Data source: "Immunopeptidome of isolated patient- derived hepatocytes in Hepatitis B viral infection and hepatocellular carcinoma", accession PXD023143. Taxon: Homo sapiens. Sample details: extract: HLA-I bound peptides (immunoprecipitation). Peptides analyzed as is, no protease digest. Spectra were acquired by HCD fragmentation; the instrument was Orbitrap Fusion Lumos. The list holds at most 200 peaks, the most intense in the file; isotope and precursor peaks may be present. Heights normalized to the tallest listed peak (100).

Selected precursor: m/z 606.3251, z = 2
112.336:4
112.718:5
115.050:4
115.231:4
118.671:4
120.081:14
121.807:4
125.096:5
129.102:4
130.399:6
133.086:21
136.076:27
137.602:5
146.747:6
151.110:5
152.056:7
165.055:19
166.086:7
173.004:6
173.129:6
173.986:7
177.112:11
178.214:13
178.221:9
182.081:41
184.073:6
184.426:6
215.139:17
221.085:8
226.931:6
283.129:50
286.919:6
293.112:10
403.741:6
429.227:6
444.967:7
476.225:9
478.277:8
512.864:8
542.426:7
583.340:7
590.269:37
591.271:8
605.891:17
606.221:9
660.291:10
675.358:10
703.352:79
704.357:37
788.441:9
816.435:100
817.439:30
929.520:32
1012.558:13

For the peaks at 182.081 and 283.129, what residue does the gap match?
The spacing of 101.048 matches threonine (T), whose residue mass is 101.048.

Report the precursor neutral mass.
Result 1210.636 Da; calc: (m/z − 1.00728) × 2.

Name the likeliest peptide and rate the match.
(-17.03)-QQVHNLLLTY
P(correct): 99%

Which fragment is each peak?
182.081 -> y1 | 283.129 -> y2 | 476.225 -> b4 | 590.269 -> b5 | 703.352 -> b6 | 816.435 -> b7 | 929.520 -> b8 | 1012.558 -> b9-H2O | 675.358 -> a6 | 788.441 -> a7 | 215.139 -> int(LT) | 478.277 -> int(HNLL) | 136.076 -> immonium Y | 591.271 -> b5 M+1 | 704.357 -> b6 M+1 | 817.439 -> b7 M+1

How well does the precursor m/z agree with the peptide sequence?
That is an error of +0.8 ppm, since the calculated m/z is 606.3246.

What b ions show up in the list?
b4, b5, b6, b7 and b8.

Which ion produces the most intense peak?
m/z: 816.435 | Ion: b7 | Description: the first 7 residues (QQVHNLL), charge 1+

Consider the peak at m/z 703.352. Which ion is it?
m/z 703.352: b6, the first 6 residues (QQVHNL), charge 1+.